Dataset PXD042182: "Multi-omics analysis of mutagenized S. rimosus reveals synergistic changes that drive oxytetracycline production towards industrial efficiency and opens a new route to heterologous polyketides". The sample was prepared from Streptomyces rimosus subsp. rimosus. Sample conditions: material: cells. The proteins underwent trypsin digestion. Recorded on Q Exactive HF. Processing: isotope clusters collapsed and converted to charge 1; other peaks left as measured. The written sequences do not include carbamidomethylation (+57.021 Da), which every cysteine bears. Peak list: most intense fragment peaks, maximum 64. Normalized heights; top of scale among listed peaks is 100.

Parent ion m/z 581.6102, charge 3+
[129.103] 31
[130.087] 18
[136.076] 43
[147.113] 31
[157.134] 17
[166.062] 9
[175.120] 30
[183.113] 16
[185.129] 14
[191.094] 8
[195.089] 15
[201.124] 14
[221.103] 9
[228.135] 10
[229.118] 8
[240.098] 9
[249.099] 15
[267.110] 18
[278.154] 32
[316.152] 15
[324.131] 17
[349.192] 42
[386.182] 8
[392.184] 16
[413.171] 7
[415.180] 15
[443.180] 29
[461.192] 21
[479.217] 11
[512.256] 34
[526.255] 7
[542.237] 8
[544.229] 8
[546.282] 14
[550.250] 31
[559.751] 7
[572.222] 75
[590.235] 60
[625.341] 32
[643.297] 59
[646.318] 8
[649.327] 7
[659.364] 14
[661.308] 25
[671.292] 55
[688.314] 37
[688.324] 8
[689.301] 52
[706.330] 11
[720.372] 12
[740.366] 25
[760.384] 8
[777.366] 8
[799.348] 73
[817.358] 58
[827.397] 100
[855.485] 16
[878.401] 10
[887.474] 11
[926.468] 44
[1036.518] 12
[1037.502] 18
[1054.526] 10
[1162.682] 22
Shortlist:
  EHGHEVQVSDLYAMK [secure]
Molecular formula: C75H115N21O25S; Theoretical neutral mass: 1741.8094 Da; Matched intensity: 71%; Backbone bonds with an ion: 13 of 14; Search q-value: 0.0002; From protein: Glutathione-regulated potassium-efflux system ancillary protein KefF (kefF, A0ABY3Z1J0); Residues: 29-43; Species: Streptomyces rimosus
Peak assignments:
[129.103] 31 "y1-H2O"
[130.087] 18 "y1-NH3"
[136.076] 43 "Imm-Y"
[147.113] 31 "y1"
[157.134] 17 "?"
[166.062] 9 "?"
[175.120] 30 "?"
[183.113] 16 "?"
[185.129] 14 "?"
[191.094] 8 "?"
[195.089] 15 "HG internal"
[201.124] 14 "EV-CO internal"
[221.103] 9 "?"
[228.135] 10 "VQ internal"
[229.118] 8 "EV internal"
[240.098] 9 "?"
[249.099] 15 "b2-H2O"
[267.110] 18 "b2"
[278.154] 32 "y2"
[316.152] 15 "SDL internal"
[324.131] 17 "b3"
[349.192] 42 "y3"
[386.182] 8 "?"
[392.184] 16 "DLY internal"
[413.171] 7 "?"
[415.180] 15 "?"
[443.180] 29 "b4-H2O"
[461.192] 21 "b4"
[479.217] 11 "SDLY internal"
[512.256] 34 "y4"
[526.255] 7 "?"
[542.237] 8 "?"
[544.229] 8 "?"
[546.282] 14 "?"
[550.250] 31 "?"
[559.751] 7 "b10^2"
[572.222] 75 "b5-H2O"
[590.235] 60 "b5"
[625.341] 32 "y5"
[643.297] 59 "?"
[646.318] 8 "?"
[649.327] 7 "?"
[659.364] 14 "?"
[661.308] 25 "a6"
[671.292] 55 "b6-H2O"
[688.314] 37 "?"
[688.324] 8 "?"
[689.301] 52 "b6"
[706.330] 11 "?"
[720.372] 12 "?"
[740.366] 25 "y6"
[760.384] 8 "?"
[777.366] 8 "?"
[799.348] 73 "b7-H2O"
[817.358] 58 "b7"
[827.397] 100 "y7"
[855.485] 16 "?"
[878.401] 10 "?"
[887.474] 11 "?"
[926.468] 44 "y8"
[1036.518] 12 "y9-H2O"
[1037.502] 18 "y9-NH3"
[1054.526] 10 "y9"
[1162.682] 22 "?"